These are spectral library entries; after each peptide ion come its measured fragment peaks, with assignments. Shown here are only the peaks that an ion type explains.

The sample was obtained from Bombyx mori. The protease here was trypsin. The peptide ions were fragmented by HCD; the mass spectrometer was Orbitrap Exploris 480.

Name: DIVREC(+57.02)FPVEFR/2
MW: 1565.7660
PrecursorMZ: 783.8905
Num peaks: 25
158.093 15 y1-NH3
169.134 23 int. PV-CO
175.119 56 y1
197.129 23 int. PV
201.124 37 a2
229.119 25 b2
305.161 14 y2-NH3
322.188 100 y2
328.187 7 b3
484.290 9 b4
647.355 25 y5
726.379 63 y11++
773.363 7 b6
775.383 23 p-NH3++
794.420 12 y6
892.443 11 a7
920.432 25 b7
954.452 16 y7
1083.500 28 y8
1088.561 10 a9
1116.562 14 b9
1217.598 17 a10
1222.572 20 y9-NH3
1245.597 57 b10
1321.646 10 y10-NH3
Assignment confidence: very high, 99%

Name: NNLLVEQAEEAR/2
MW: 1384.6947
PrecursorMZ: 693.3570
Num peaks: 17
175.120 11 y1
199.181 100 int. LL-CO
212.067 11 b2-NH3
227.176 39 int. LL
228.134 5 int. NL
229.094 55 b2
246.157 5 y2
325.152 9 b3-NH3
342.178 33 b3
455.266 5 b4
504.239 5 y4
575.276 8 y5
703.343 13 y6
832.380 37 y7
931.452 50 y8
1044.533 44 y9
1157.619 11 y10
Assignment confidence: very high, 99%

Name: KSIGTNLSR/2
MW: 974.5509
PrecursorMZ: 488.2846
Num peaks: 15
112.088 8 imm. R-NH3
158.093 12 y1-NH3
171.113 7 int. IG
173.129 23 int. SI-CO
175.120 79 y1
198.125 8 b2-H2O
199.109 7 b2-NH3
201.124 26 int. SI
216.135 9 b2
358.211 10 y3-NH3
479.282 11 p-H2O++
647.354 57 y6
760.433 53 y7
829.452 12 y8-H2O
847.465 100 y8
Assignment confidence: very high, 99%

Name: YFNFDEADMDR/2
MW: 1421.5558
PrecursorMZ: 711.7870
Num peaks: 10
175.120 100 y1
283.145 78 a2
290.147 16 y2
421.189 24 y3
607.251 20 y5
736.293 35 y6
851.320 39 y7
998.391 30 y8
1112.436 60 y9
1259.504 14 y10
Assignment confidence: very high, 99%